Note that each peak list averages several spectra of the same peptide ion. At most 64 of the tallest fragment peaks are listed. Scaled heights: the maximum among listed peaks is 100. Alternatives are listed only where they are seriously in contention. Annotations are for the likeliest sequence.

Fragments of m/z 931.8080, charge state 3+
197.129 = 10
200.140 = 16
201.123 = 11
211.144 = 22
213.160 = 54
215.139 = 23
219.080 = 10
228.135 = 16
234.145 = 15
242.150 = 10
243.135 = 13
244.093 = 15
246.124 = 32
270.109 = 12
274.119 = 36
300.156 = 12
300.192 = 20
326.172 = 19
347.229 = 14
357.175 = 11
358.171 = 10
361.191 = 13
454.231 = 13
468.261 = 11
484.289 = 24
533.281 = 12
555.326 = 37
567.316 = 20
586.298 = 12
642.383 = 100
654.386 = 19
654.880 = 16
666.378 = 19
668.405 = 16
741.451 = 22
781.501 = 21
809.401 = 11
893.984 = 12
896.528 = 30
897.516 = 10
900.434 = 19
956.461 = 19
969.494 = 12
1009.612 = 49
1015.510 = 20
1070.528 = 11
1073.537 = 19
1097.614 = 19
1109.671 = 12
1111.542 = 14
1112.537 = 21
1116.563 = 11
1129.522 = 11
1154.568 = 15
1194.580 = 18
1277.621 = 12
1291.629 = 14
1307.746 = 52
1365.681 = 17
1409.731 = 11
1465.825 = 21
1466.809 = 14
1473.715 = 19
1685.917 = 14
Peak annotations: 234.145 is y(2) | 347.229 is y(3) | 484.289 is y(4) | 555.326 is y(5) | 668.405 is y(6) | 781.501 is y(7) | 896.528 is y(8) | 1009.612 is y(9) | 1465.825 is y(13) | 1685.917 is y(15) | 893.984 is y(16)^2 | 1015.510 is y(18)^2 | 1154.568 is y(20)^2 | 213.160 is b(2) | 300.192 is b(3) | 468.261 is b(4)-H2O | 1111.542 is b(19)-NH3^2 | 358.171 is int(SNK(+27.99)) | 897.516 is y(8) 13C | 1466.809 is y(13) 13C
Leading candidate: LVSWYDNETGYSNK(+27.99)VLDLIAHISK
P(correct): 90%
Next best: LVSWYDNETGYS(+27.99)NKVLDLIAHISK (confidence 5%)
Localization is not certain.
Modifications: formylation on K14
Formula: C127H193N31O40
Monoisotopic mass: 2792.4021 Da
Bond coverage: 15 of 23

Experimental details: Sampled organism(s): Escherichia coli. Fragment ions were generated by HCD.